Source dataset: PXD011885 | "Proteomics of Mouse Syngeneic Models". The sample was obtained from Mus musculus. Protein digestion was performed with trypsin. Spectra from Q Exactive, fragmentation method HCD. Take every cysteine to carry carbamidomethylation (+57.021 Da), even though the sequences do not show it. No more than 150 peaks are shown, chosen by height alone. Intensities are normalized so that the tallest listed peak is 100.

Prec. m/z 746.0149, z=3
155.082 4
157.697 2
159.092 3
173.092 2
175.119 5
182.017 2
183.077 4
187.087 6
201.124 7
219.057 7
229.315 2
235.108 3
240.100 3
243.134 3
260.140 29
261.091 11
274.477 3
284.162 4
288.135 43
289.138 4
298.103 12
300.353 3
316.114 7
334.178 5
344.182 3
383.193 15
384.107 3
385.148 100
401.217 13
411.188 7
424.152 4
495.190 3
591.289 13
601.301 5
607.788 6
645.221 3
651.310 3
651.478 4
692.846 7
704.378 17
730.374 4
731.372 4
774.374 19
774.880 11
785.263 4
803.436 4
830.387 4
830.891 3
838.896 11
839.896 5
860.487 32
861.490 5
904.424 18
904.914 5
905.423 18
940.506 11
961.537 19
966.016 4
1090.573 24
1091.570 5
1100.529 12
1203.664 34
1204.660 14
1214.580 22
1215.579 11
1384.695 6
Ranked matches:
#1 EADIMEYAVNCHVITWER (near certain, 99%)
PTMs: only the fixed ones
Bond coverage: 12 of 17
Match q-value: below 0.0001
Neutral mass: 2235.023 Da
Order not fixed by the main ion series: E1-D3, A8-V9, T15-E17
Peak labels:
Imm-W 159.09
a(2) 173.09
y(1) 175.12
b(2)-H2O 183.08
b(3)-H2O 298.10
b(3) 316.11
internal-YAV 334.18
y(5)-NH3(2+) 344.18
internal-ITW 401.22
b(4)-H2O 411.19
internal-MEY 424.15
internal-MEYA 495.19
y(4) 591.29
y(9)(2+) 607.79
y(11)(2+) 692.85
y(5) 704.38
y(12)(2+) 774.37
y(12)(2+) iso1 774.88
y(6) 803.44
y(13)-NH3(2+) 830.39
y(13)-NH3(2+) iso1 830.89
y(13)(2+) 838.90
y(14)(2+) 904.42
y(7) 940.51
y(8) 1100.53
y(9) 1214.58
y(9) iso1 1215.58
y(11) 1384.70